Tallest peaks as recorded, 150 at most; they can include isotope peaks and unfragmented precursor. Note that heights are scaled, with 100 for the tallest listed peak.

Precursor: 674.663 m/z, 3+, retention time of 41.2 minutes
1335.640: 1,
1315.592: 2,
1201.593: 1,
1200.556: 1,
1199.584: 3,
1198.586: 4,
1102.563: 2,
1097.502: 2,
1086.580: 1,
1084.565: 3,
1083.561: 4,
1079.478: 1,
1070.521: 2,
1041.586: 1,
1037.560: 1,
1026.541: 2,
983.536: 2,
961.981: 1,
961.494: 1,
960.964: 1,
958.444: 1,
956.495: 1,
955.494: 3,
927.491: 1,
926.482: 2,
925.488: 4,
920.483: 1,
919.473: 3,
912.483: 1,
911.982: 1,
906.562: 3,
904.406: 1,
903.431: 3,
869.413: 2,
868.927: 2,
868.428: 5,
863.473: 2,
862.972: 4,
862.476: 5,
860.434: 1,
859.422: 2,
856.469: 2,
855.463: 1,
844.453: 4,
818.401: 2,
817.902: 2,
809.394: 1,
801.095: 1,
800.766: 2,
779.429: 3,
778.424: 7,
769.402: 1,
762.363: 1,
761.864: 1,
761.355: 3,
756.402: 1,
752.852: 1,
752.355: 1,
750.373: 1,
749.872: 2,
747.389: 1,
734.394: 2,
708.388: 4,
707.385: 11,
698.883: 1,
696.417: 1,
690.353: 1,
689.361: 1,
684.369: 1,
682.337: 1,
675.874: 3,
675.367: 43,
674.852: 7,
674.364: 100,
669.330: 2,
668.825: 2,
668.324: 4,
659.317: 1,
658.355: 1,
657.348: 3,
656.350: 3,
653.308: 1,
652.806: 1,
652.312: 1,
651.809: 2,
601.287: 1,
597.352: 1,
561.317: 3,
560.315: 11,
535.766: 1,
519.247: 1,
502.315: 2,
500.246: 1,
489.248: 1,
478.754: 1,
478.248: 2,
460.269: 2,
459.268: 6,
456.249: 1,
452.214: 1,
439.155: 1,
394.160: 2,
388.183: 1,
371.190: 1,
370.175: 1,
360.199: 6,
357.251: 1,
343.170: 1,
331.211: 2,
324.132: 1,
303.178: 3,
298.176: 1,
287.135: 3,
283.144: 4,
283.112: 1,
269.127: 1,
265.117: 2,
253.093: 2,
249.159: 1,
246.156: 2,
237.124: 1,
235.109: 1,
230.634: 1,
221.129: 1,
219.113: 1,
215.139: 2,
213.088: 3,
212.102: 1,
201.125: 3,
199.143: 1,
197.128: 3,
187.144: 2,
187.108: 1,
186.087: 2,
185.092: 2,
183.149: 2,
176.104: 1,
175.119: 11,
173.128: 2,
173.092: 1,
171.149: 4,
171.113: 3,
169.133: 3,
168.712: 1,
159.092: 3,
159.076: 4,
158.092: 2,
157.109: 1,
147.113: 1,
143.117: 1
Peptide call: TGQTLGEHDGTFAFTVGQR
ID confidence: 99%
Molecular formula: C87H132N26O30
Bonds covered: 17 of 18
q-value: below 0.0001
Stretches of unproven order: G6-E7
What each peak is: 143.117 int(LG-CO); 157.109 y1-H2O; 158.092 y1-NH3; 159.076 b2; 171.113 int(LG); 173.128 int(TV-CO); 175.119 y1; 186.087 int(GQ); 187.144 int(TL-CO); 197.128 int(TL-H2O); 201.125 int(TV); 215.139 int(TL); 219.113 int(FA); 253.093 int(HD); 269.127 b3-H2O; 287.135 b3; 303.178 y2; 324.132 int(GEH); 343.170 y3-NH3; 360.199 y3; 370.175 b4-H2O; 388.183 b4; 439.155 int(GEHD); 459.268 y4; 460.269 y4 isotope; 560.315 y5; 561.317 y5 isotope; 659.317 y12-H2O++; 668.324 y12++; 668.825 y12++ isotope; 669.330 y12++ 2nd isotope; 690.353 y6-NH3; 707.385 y6; 708.388 y6 isotope; 752.355 y14-H2O++; 752.852 y14-H2O++ isotope; 761.355 y14++; 761.864 y14++ isotope; 762.363 y14++ 2nd isotope; 778.424 y7; 779.429 y7 isotope; 809.394 y15-NH3++; 817.902 y15++; 818.401 y15++ isotope; 859.422 y16-H2O++; 868.428 y16++; 868.927 y16++ isotope; 925.488 y8; 960.964 y18++; 1026.541 y9; 1079.478 b11-H2O; 1083.561 y10; 1084.565 y10 isotope; 1198.586 y11; 1199.584 y11 isotope; 1315.592 b13; 1335.640 y12

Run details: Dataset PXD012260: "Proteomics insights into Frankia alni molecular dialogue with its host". The sample under study is from Frankia alni ACN14a. Conditions of this sample: strain: ACN14a. Digestion protease: trypsin. The measurements were made on Q Exactive.